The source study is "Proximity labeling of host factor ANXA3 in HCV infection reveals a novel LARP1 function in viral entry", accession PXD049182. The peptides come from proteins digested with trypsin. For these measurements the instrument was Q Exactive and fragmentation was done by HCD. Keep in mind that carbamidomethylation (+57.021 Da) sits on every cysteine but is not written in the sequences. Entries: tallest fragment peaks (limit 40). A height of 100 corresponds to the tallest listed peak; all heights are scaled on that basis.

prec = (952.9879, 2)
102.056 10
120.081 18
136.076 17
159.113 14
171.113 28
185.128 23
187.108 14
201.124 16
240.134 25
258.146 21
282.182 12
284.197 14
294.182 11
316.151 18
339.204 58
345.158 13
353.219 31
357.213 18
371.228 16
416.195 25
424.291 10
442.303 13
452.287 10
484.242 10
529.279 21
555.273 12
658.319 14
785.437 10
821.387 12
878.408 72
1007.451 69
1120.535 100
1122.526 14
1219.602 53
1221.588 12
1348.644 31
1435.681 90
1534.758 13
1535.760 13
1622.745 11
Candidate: IGLSVSEVIEGYEIACR(+10)
Match probability: 99%
Chemical formula: C76[13C]6H135N17[15N]4O28S
Share of listed intensity explained: 82%
Bond coverage: 15 of 16
Precursor neutral mass: 1903.961 Da
Order taken from the database: I1-G2
Fragment assignments:
102.056 → imm(E)
136.076 → imm(Y)
159.113 → internal SV-28
171.113 → b2
185.128 → y1
187.108 → internal SV
201.124 → internal LS
240.134 → internal GLS-18
258.146 → internal GLS
284.197 → b3
316.151 → internal VSE
345.158 → y2
353.219 → b4-18
357.213 → internal GLSV
371.228 → b4
416.195 → y3
452.287 → b5-18
529.279 → y4
658.319 → y5
785.437 → b8
821.387 → y6
878.408 → y7
1007.451 → y8
1120.535 → y9
1219.602 → y10
1348.644 → y11
1435.681 → y12
1534.758 → y13
1535.760 → y13 iso1